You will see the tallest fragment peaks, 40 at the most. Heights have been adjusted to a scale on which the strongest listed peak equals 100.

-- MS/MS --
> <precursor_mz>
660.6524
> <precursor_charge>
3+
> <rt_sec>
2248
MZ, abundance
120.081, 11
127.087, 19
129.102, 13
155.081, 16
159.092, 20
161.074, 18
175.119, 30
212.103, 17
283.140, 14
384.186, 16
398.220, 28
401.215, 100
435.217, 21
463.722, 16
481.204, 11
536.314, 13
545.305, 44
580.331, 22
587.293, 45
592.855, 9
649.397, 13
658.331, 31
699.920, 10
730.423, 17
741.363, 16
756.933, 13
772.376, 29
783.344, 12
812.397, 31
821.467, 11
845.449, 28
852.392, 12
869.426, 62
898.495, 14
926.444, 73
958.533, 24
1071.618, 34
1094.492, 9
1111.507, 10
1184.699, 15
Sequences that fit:
1) LFHLDDANQGPNAWPER | very high, 99%
Modifications: none
Chemical formula: C88H126N26O27
Theoretical neutral mass: 1978.9286 Da
Intensity explained: 66%
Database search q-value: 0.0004
Cleavage: one end was not made by the enzyme
Order taken from the database: L1-H3, L4-D6, Q9-G10, P15-E16
Annotated peaks: 120.081 = imm. F; 127.087 = int(GP-CO); 155.081 = int(GP); 159.092 = imm. W; 175.119 = y1; 212.103 = int(PN); 283.140 = int(QGP); 384.186 = y3-NH3; 398.220 = b3; 401.215 = y3; 435.217 = y7++; 463.722 = b8++; 481.204 = int(HLDD); 587.293 = y4; 658.331 = y5; 741.363 = b6; 772.376 = y6; 812.397 = b7; 869.426 = y7; 926.444 = b8; 1094.492 = b10-NH3; 1111.507 = b10

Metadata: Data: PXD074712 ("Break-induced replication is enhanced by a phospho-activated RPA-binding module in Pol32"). Organisms in this study: Escherichia coli and Saccharomyces cerevisiae. Sample conditions: material: recombinant Trx-Pol32 RBM (aa 248-264) fusion protein expressed in E. coli; treatment: in vitro kinase reaction with TAP-tagged Cdc5. Peptides were generated by digestion with trypsin. Acquisition details: instrument Orbitrap Exploris 480, fragmentation HCD.